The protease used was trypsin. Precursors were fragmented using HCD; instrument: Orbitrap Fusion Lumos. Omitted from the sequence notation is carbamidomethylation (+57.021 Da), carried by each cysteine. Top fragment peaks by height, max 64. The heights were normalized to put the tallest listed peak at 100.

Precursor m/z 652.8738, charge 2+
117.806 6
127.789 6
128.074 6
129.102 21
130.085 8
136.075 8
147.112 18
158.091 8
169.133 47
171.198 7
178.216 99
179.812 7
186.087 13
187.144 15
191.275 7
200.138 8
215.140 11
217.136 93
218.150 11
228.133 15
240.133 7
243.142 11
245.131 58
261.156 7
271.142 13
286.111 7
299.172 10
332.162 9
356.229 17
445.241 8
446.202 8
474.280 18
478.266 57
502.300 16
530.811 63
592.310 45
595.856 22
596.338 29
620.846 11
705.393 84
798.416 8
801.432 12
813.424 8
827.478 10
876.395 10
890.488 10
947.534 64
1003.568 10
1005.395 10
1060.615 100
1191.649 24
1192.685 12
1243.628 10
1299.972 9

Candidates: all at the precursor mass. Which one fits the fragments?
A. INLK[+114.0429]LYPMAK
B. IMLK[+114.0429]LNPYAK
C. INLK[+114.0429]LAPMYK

The answer is B, IMLK[+114.0429]LNPYAK.

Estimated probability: 99%
Interpreted peaks: 1060.615 = y(8); 217.136 = a(2); 705.393 = y(6); 947.534 = y(7); 530.811 = y(8)^2+; 245.131 = b(2); 478.266 = y(4); 592.310 = y(5); 596.338 = y(9)^2+; 1191.649 = y(9); 129.102 = y(1)-H2O; 147.112 = y(1); 356.229 = int. LK[+114.0429]; 228.133 = int. LN; 218.150 = y(2); 827.478 = b(6); 332.162 = int. PYA; 130.085 = y(1)-NH3; 136.075 = Imm-Y; 200.138 = y(2)-H2O; 446.202 = int. NPYA